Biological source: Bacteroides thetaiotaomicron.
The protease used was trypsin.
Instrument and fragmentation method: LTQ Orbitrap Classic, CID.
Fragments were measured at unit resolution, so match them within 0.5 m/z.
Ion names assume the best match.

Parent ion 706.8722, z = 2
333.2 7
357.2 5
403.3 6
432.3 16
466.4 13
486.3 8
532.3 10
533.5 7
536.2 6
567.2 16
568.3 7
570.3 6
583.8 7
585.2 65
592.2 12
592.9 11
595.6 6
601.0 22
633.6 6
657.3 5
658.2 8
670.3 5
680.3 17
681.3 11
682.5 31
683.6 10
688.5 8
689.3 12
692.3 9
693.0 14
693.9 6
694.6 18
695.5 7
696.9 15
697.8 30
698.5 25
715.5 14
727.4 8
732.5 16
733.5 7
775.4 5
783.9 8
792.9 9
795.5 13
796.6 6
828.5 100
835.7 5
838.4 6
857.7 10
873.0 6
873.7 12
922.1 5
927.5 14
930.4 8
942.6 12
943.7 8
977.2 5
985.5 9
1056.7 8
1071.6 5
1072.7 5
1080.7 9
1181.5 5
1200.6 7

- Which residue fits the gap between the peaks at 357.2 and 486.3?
  gap=129.1; residue=glutamate (E); residue mass=129.0

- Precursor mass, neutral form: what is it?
  1411.730 Da, calculated as (m/z − 1.00728) × 2.

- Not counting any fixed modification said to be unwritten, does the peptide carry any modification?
  No, none to report.

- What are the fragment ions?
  [(333.2, "y3"), (432.3, "y4"), (715.5, "y7"), (828.5, "y8"), (927.5, "y9"), (1056.7, "y10"), (357.2, "b3"), (486.3, "b4"), (585.2, "b5"), (795.5, "b7"), (1080.7, "b10"), (697.8, "precursor-H2O++"), (796.6, "b7 iso1")]

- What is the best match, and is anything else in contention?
  DIQEVLPADVTGR
Confidence: 99%